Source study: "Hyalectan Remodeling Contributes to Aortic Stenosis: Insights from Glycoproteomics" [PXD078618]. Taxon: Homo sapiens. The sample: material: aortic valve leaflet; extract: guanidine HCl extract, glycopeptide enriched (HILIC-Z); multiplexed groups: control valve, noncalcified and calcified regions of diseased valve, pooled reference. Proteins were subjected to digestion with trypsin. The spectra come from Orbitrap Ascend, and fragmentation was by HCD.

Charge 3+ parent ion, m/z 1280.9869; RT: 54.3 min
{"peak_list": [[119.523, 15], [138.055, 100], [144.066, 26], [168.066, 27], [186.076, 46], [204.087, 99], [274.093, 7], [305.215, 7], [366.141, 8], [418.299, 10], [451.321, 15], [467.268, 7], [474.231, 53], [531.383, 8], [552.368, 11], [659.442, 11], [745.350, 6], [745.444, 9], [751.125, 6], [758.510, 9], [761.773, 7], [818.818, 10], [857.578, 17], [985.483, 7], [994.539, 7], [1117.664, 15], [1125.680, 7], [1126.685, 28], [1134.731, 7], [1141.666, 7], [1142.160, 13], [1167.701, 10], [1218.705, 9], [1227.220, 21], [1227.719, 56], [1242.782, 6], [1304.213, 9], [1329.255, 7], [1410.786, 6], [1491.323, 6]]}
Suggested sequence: [+304.2071]-LLQVVYLHSNNITK[+304.2071] plus an N-glycan near 1591 Da; its composition is open (90%)
Ions assigned: oxonium HexNAc fragment (138.06) | oxonium HexNAc (204.09) | Y1^2 isotope (1227.72) | oxonium HexNAc-H2O (186.08) | oxonium HexNAc-2H2O (168.07) | oxonium HexNAc fragment (144.07) | Y1^2 (1227.22) | b5 (857.58) | y1 (451.32) | b3 (659.44) | y2 (552.37) | b1 (418.30) | b4 (758.51) | oxonium HexHexNAc (366.14) | b2 (531.38) | cleaved tag (305.22) | Y0^2 (1125.68)